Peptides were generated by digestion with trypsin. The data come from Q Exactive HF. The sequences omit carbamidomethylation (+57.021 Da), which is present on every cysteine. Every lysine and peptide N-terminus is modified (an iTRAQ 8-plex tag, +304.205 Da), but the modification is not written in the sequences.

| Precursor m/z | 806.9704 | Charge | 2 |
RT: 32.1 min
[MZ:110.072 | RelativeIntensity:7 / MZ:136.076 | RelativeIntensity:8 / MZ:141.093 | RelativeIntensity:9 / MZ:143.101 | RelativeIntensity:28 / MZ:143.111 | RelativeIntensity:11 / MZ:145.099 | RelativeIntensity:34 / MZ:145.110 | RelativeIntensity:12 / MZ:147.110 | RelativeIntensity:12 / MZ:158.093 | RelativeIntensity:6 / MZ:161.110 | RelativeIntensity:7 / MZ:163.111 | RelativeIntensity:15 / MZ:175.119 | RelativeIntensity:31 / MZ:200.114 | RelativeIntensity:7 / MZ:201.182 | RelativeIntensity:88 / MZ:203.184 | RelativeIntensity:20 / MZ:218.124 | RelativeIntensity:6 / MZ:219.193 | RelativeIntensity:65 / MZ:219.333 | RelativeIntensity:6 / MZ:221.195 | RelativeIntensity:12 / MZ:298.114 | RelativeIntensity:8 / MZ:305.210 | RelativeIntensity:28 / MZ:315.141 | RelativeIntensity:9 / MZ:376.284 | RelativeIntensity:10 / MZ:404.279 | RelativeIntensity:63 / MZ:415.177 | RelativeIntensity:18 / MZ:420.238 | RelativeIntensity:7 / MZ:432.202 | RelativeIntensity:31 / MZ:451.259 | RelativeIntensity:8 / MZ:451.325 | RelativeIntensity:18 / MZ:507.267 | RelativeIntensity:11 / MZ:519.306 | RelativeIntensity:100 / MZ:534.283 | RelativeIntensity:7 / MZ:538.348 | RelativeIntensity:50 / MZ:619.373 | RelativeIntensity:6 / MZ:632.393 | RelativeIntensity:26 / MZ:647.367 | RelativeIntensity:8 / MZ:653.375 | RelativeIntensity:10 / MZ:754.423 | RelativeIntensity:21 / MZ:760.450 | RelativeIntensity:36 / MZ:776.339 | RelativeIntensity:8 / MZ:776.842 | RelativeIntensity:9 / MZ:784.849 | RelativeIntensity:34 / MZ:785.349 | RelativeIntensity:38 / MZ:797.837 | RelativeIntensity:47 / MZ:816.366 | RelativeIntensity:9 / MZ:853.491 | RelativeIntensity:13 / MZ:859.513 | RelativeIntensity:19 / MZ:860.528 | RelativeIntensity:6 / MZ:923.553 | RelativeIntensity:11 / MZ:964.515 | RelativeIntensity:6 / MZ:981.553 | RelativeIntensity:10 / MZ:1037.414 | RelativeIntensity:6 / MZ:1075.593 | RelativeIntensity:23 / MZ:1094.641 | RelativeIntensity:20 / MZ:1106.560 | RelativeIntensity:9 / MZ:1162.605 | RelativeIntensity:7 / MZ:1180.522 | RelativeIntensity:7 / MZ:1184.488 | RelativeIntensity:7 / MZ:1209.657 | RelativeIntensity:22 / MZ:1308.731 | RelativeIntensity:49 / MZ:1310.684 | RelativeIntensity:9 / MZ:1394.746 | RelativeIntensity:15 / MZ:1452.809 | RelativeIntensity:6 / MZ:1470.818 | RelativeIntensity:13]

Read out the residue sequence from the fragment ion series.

Taking the precursor at m/z 806.9704 with its charge of 2+, we get a neutral mass of 1611.926 Da.

We read the y series from the C-terminus, starting from water plus a proton (19.018):
y1 451.325: +432.307 = K(+304.21)
y2 538.348: +87.023 = S
y3 653.375: +115.027 = D
y4 754.423: +101.048 = T
y5 853.491: +99.068 = V
y6 981.553: +128.062 = Q
y7 1094.641: +113.088 = L/I
y8 1209.657: +115.016 = D
Last y -> MH+ (whole peptide): 403.28 = V with the terminal +304.21

b series read N-terminus first; origin at a proton (1.007):
b1 404.279: +403.272 = V with the terminal +304.21
b2 519.306: +115.027 = D
b3 632.393: +113.087 = L/I
b4 760.450: +128.057 = Q
b5 859.513: +99.063 = V
b7 1075.593: +216.080 = a gap (could be D + T, or E + S, in either order)
Between the last b ion and the whole peptide (MH+ - H2O): 519.33 = a gap (could be K(+304.21) + S, in either order)

Matched to VDIQVTDSK, 1611.929 Da calc. The steps do not tell L from I, so the letters chosen there are not shown by the ladders.

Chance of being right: 0.99
Peak assignments:
* 305.210 = cleaved tag
* 376.284 = a1
* 404.279 = b1
* 451.325 = y1
* 519.306 = b2
* 538.348 = y2
* 632.393 = b3
* 653.375 = y3
* 754.423 = y4
* 760.450 = b4
* 853.491 = y5
* 859.513 = b5
* 964.515 = y6-17
* 981.553 = y6
* 1075.593 = b7
* 1094.641 = y7
* 1162.605 = b8
* 1209.657 = y8